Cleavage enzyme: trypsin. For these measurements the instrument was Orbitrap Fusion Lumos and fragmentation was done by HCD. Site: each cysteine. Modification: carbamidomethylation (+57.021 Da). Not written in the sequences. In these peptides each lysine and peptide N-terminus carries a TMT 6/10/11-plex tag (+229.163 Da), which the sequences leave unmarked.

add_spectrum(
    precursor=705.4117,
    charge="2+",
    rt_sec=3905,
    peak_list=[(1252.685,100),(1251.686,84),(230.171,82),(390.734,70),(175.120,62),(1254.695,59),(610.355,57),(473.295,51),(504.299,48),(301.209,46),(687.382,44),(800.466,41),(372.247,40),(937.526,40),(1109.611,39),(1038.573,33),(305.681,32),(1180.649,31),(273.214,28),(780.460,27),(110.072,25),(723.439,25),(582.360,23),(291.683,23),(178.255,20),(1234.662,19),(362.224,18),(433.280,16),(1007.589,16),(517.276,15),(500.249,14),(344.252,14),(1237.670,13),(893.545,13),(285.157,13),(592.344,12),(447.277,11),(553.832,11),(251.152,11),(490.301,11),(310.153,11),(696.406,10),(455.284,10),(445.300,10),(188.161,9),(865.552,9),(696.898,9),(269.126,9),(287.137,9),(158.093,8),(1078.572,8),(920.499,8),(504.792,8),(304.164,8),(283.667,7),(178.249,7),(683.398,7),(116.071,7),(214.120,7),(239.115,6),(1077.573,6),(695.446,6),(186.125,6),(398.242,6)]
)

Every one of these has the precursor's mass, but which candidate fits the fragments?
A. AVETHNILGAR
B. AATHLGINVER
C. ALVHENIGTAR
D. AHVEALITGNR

The answer is B.

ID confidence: near certain, 99%
Identified fragments:
230.17,intact tag
390.73,b6²⁺
175.12,y1
610.36,b4
473.30,b3
504.30,b8²⁺
301.21,b1
687.38,y6
800.47,y7
372.25,b2
937.53,y8
1109.61,y10
1038.57,y9
273.21,a1
780.46,b6
110.07,Imm-H
723.44,b5
582.36,a4
362.22,b5²⁺
1007.59,b8
517.28,y4
500.25,y4-NH3
344.25,a2
893.55,b7
285.16,internal GIN
592.34,b4-H2O
447.28,b7²⁺
553.83,b9²⁺
251.15,internal HL
310.15,internal ATH
696.41,precursor-H2O²⁺
455.28,b3-H2O
445.30,a3
865.55,a7
696.90,precursor-NH3²⁺
287.14,y2-NH3
158.09,y1-NH3
920.50,y8-NH3
304.16,y2
214.12,internal NV
239.12,internal TH
695.45,a5
186.13,internal NV-CO
398.24,internal LGIN